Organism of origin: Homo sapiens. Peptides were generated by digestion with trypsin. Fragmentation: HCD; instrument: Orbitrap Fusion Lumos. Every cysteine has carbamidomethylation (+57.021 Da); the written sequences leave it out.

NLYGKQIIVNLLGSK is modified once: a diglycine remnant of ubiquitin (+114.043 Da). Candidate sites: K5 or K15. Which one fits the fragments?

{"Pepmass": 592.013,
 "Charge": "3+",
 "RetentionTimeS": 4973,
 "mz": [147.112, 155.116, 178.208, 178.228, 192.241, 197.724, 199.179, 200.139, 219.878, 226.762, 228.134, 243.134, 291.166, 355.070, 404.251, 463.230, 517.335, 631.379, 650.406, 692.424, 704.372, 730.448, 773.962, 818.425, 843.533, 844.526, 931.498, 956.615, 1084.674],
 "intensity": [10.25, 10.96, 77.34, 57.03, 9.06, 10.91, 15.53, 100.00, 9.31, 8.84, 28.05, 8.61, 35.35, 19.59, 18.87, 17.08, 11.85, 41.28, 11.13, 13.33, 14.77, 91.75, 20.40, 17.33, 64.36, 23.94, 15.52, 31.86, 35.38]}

It is K5, and not K15, that fits y7 at 730.448, y8 at 843.533 and y10 at 1084.674. The site is K5: NLYGK(+114.04)QIIVNLLGSK.

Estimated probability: 99%
Interpreted peaks: 147.112: y1 | 200.139: a2 | 228.134: b2 | 291.166: y3 | 404.251: y4 | 463.230: int YGK(+114.04) | 517.335: y5 | 631.379: y6 | 692.424: y12++ | 730.448: y7 | 773.962: y13++ | 818.425: b6 | 843.533: y8 | 931.498: b7 | 956.615: y9 | 1084.674: y10